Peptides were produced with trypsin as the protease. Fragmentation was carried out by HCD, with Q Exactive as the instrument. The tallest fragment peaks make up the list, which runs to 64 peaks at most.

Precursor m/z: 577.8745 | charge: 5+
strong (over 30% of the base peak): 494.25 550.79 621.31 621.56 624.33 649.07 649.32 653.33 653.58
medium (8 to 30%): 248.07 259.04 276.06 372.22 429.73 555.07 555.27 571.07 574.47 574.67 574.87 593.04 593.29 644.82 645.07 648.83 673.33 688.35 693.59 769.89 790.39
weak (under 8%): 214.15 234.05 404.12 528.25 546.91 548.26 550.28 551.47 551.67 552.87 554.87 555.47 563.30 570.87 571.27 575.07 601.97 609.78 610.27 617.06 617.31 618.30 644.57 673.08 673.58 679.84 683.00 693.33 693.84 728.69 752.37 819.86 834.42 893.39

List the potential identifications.
DC(cam)QLNAHKDHQYQFLEDAVRNQR 99%

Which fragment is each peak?
  372.22 y6^2+
  429.73 y7^2+ +D
  494.25 y8^2+ +E
  550.79 y9^2+ +L
  624.33 y10^2+ +F
  688.35 y11^2+ +Q
  769.89 y12^2+ +Y
  601.97 y14^3+ +HQ
  683.00 y16^3+ +KD
  728.69 y17^3+ +H
  752.37 y18^3+ +A
  790.39 y19^3+ +N
  554.87 y22^5+ +C(cam)QL
  276.06 b2 +DC(cam)
  404.12 b3 +Q
  819.86 b13^2+
  546.91 b13^3+
  893.39 b14^2+ +F
  679.84 y11-NH3^2+
  248.07 a2
  574.47 precursor-NH3^5+
  555.07 y22^5+ isotope
  555.27 y22^5+ 2nd isotope
  555.47 y22^5+ 3rd isotope
  574.67 precursor-NH3^5+ isotope
  574.87 precursor-NH3^5+ 2nd isotope
  575.07 precursor-NH3^5+ 3rd isotope